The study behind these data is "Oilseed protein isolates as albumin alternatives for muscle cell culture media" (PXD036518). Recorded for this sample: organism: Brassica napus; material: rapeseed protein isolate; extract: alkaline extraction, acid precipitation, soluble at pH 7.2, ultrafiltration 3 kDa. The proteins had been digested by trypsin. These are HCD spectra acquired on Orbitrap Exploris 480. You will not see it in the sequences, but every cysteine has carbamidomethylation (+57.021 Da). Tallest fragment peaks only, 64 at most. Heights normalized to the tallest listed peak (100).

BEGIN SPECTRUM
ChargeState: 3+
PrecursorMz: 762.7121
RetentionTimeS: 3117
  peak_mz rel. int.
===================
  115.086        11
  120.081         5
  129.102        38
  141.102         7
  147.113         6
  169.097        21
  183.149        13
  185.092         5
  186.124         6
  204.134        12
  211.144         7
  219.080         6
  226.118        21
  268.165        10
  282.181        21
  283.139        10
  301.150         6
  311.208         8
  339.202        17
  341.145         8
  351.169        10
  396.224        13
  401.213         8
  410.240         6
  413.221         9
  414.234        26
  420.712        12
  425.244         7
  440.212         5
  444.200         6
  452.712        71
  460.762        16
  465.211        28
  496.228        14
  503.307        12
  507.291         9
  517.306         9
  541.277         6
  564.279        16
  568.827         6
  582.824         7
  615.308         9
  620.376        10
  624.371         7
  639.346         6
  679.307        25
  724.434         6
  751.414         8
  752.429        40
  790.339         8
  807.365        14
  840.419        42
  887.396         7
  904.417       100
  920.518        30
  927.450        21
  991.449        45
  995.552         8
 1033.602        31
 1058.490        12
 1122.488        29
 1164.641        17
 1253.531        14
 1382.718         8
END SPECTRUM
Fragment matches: 147.113 = y1 +K, 204.134 = y2 +G, 351.169 = y3 +M[Oxidation], 465.211 = y4 +N, 564.279 = y5 +V, 679.307 = y6 +D, 807.365 = y7 +Q, 904.417 = y8 +P, 452.712 = y8^2, 991.449 = y9 +S, 496.228 = y9^2, 1122.488 = y10 +M, 1253.531 = y11 +M, 301.150 = b3 +GDK, 414.234 = b4 +L, 624.371 = b6 +PL, 752.429 = b8 +GA, 425.244 = b9^2 +P, 920.518 = b10 +A, 460.762 = b10^2, 1033.602 = b11 +L, 517.306 = b11^2, 1164.641 = b12 +M, 582.824 = b12^2, 1382.718 = b14 +MS, 129.102 = y1-H2O, 186.124 = y2-H2O, 401.213 = y4-CH4SO, 615.308 = y6-CH4SO, 790.339 = y7-NH3, 840.419 = y8-CH4SO, 887.396 = y8-NH3, 420.712 = y8-CH4SO^2, 444.200 = y8-NH3^2, 927.450 = y9-CH4SO, 1058.490 = y10-CH4SO, 283.139 = b3-H2O, 396.224 = b4-H2O, 639.346 = b13-H2O^2, 724.434 = a8, 141.102 = int(AP-CO), 169.097 = int(AP), 183.149 = int(LP-CO), 185.092 = int(SP), 211.144 = int(LP), 219.080 = int(MS), 226.118 = int(PQ), 268.165 = int(PLG), 282.181 = int(PAL), 339.202 = int(PLGA), 341.145 = int(PQD), 413.221 = int(PALM), 440.212 = int(PQDV), 507.291 = int(PLGAPA)
First choice: GDKLPLGAPALMMSPQDVNM[Oxidation]GK
Assignment confidence: high
Not ruled out: n/a
Modified residues: oxidation on M20
Elemental formula: C97H164N26O31S3
Theoretical neutral mass: 2285.1218 Da
Precursor error: -3.2 ppm
Explained intensity: 92%
Cleavages seen: 17 of 21
Organism: Brassica napus
Residues the ladder does not order: G1-K3, P5-L6, G7-A8